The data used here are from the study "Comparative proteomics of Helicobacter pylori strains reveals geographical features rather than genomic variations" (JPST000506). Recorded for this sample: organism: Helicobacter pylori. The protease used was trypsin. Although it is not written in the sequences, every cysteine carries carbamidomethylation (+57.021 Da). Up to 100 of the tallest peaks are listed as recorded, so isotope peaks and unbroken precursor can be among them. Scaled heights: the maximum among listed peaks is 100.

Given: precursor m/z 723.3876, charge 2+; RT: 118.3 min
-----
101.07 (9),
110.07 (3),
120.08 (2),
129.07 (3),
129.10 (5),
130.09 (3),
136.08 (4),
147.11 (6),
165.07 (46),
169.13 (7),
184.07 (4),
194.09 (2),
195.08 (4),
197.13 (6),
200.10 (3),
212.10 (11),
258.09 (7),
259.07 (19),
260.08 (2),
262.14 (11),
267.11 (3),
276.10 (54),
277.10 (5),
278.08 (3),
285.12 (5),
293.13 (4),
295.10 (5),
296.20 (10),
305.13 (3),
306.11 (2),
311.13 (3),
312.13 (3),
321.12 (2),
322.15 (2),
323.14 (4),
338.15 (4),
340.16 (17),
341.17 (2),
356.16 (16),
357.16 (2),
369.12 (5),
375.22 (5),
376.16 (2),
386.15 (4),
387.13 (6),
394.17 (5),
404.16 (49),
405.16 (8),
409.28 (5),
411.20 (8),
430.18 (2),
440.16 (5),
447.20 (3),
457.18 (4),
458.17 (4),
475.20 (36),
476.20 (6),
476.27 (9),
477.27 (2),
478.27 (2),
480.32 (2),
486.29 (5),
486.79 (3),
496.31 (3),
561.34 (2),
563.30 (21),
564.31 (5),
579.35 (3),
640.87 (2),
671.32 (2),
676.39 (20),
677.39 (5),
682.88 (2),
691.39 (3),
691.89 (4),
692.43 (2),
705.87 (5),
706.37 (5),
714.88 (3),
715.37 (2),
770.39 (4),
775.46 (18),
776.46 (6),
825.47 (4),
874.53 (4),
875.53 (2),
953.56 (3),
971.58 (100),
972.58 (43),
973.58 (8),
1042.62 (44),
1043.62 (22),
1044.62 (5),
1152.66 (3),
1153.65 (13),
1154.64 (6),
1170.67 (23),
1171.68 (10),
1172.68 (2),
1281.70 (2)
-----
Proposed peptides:
#1 M[+15.9949]QQAPVVLSTLDK (99%)
Calculated monoisotopic mass: 1444.7596 Da | Mass error: +0.7 ppm | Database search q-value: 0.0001 | Observed mass: 1444.761 Da | Order not shown by the fragments: M1-Q2
Fragment assignments: 971.58: y9, 276.10: b2, 404.16: b3, 1042.62: y10, 972.58: y9 iso1, 475.20: b4, 1170.67: y11, 1043.62: y10 iso1, 563.30: y5, 676.39: y6, 259.07: b2-NH3, 775.46: y7, 340.16: b3-CH4SO, 1153.65: y11-NH3, 262.14: y2, 212.10: b2-CH4SO, 1171.68: y11 iso1, 296.20: internal PVV, 101.07: Q immonium, 476.27: y4, 973.58: y9 iso2, 411.20: b4-CH4SO, 405.16: b3 iso1, 169.13: internal PV-CO, 258.09: b2-H2O, 476.20: b4 iso1, 147.11: y1, 387.13: b3-NH3, 776.46: y7 iso1, 197.13: internal PV, 129.10: y1-H2O, 486.29: y9++, 375.22: y3, 677.39: y6 iso1, 409.28: internal PVVL, 564.31: y5 iso1, 277.10: b2 iso1, 1044.62: y10 iso2, 874.53: y8, 386.15: b3-H2O, 458.17: b4-NH3, 770.39: b7, 457.18: b4-H2O, 691.89: prec-CH4SO++ iso1, 130.09: y1-NH3, 1152.66: y11-H2O, 496.31: internal PVVLS, 714.88: prec-NH3++, 691.39: prec-CH4SO++, 486.79: y9++ iso1, 447.20: a4, 953.56: y9-H2O, 200.10: internal QA, 640.87: y12-H2O++, 1281.70: y12-NH3, 341.17: b3-CH4SO iso1, 1172.68: y11 iso2, 376.16: a3, 715.37: prec-NH3++ iso1, 875.53: y8 iso1, 477.27: y4 iso1, 260.08: b2-NH3 iso1, 671.32: b6